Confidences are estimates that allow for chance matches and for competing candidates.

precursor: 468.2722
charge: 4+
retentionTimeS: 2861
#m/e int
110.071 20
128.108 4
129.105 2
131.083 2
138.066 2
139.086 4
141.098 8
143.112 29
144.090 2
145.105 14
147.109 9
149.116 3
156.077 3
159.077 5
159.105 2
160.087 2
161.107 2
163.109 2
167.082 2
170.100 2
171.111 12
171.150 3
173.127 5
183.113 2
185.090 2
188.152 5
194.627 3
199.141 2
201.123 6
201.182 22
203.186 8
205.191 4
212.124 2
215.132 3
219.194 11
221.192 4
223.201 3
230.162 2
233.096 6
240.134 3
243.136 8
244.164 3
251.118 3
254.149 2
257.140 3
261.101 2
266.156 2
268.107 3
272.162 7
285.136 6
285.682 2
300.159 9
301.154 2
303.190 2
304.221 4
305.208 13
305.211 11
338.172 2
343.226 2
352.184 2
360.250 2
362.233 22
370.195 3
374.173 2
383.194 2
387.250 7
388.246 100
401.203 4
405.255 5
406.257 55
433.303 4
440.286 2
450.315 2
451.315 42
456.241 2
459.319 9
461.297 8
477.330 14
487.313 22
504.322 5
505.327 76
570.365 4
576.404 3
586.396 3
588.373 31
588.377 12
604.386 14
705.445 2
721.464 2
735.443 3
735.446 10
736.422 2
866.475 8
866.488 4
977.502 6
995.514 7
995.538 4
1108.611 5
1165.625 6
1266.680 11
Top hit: (+304.21)-TVVTGIEMFHK(+304.21)
ID confidence: near certain, 99%
Mods: an iTRAQ 8-plex tag on the N-terminus and an iTRAQ 8-plex tag on K11 | Formula: C71[13C]14H140N20[15N]2O22S | Calculated mass: 1869.0644 Da | Explained intensity: 40% | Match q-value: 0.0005
Explained peaks:
110.071,Imm-H
254.149,internal TGI-H2O
272.162,internal TGI
305.211,whole tag
374.173,internal IEM
401.203,internal TGIE
406.257,b1+
451.315,y1+
477.330,a2+
487.313,b2-H2O+
505.327,b2+
570.365,y2-H2O+
576.404,a3+
586.396,b3-H2O+
588.377,y2+
604.386,b3+
705.445,b4+
735.446,y3+
866.488,y4+
977.502,y5-H2O+
995.538,y5+
1108.611,y6+
1165.625,y7+
1266.680,y8+

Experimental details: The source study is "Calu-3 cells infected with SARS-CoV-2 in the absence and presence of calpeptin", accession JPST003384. Species: Homo sapiens. The sample: strain: Calu-3; material: cells. Peptides were produced with trypsin as the protease. MS/MS acquired on TripleTOF 5600.